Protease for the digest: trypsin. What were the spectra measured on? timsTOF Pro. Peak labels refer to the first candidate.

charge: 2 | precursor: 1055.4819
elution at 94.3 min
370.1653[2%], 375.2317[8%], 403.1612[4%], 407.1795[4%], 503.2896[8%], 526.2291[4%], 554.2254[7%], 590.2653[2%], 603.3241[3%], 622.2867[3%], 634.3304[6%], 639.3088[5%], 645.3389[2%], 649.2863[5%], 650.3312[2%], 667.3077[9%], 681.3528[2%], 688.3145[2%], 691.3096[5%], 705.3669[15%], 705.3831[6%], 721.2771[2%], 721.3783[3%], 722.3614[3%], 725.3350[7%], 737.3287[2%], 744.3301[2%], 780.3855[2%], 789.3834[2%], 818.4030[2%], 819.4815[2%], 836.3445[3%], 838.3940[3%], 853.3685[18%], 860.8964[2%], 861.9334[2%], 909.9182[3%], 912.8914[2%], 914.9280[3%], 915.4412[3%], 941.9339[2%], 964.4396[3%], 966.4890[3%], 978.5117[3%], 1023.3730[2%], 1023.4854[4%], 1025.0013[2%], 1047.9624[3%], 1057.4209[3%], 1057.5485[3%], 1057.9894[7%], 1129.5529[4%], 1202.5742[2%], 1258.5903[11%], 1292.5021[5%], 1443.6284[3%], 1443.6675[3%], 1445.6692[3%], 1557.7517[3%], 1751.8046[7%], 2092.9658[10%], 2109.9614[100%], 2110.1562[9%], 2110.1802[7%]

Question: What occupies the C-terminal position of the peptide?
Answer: Arginine (R).

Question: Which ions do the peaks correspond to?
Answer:
mz,ion
375.2317,y3 +SLR
503.2896,y4 +Q
634.3304,y5 +M
705.3669,y6 +A
1443.6675,y12
909.9182,y15++ +DFL
554.2254,b4
667.3077,b5 +L
853.3685,b7 +GE
1292.5021,b10 +EYM(+15.99)
649.2863,b5-H2O
836.3445,b7-NH3
526.2291,a4
639.3088,a5
1023.4854,p-CH4SO++
2109.9614,p

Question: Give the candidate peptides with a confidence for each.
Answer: YQDFLGEEYM(+15.99)IAMQSLR - 0.99

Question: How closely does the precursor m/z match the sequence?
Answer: The calculated m/z equals 1055.4846; accordingly, the error equals -2.6 ppm.

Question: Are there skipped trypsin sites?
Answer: Missed sites: 0.

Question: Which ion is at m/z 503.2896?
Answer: At m/z 503.2896 the ion is y4, which denotes the last 4 residues (QSLR), charge 1+.

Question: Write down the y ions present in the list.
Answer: y3, y4, y5, y6, y12 and y15.